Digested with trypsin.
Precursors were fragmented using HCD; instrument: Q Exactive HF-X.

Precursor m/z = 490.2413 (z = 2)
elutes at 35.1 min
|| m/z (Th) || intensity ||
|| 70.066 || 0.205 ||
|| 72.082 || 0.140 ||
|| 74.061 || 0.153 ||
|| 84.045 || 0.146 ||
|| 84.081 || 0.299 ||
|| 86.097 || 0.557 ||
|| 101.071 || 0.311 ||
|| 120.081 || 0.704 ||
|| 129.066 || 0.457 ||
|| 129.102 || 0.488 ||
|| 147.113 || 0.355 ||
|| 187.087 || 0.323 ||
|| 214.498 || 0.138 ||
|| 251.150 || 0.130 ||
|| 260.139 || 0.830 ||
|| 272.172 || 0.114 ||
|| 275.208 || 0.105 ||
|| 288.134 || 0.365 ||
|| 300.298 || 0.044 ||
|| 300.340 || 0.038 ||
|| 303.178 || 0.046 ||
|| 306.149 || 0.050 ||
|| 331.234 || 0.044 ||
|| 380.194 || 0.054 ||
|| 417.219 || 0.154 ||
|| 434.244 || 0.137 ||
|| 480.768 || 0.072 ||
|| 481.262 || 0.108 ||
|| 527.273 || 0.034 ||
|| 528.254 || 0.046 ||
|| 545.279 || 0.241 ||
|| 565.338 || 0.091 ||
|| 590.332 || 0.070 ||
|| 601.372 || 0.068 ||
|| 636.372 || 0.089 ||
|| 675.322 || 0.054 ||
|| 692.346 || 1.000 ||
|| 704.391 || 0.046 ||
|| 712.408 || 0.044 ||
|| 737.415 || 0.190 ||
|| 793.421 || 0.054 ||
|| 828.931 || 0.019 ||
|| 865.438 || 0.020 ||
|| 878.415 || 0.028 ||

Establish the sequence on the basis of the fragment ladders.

The precursor's neutral mass is 978.468 Da, given m/z 490.2413 and charge 2+.

Beginning at water plus a proton (19.018), read the y ions from the C-terminus:
y2 303.178: +284.160 = a mass that would fit Q + R
y3 417.219: +114.041 = N
y4 545.279: +128.060 = Q
y5 692.346: +147.067 = F
y6 878.415: +186.069 = W
The last y ion falls 101.06 short of MH+, which corresponds to T

Sequence with mass gaps: TWFQN<284.160>.

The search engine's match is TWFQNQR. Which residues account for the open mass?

Gap 284.160 -> QR (284.160)
Calculated mass 978.467 Da; observed 978.468 Da.

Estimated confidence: 99%
Fragment annotation:
303.178,y2+
417.219,y3+
545.279,y4+
692.346,y5+
878.415,y6+
288.134,b2+
528.254,y4-NH3+
675.322,y5-NH3+
74.061,a1+
260.139,a2+
84.045,imm. Q-NH3
101.071,imm. Q
120.081,imm. F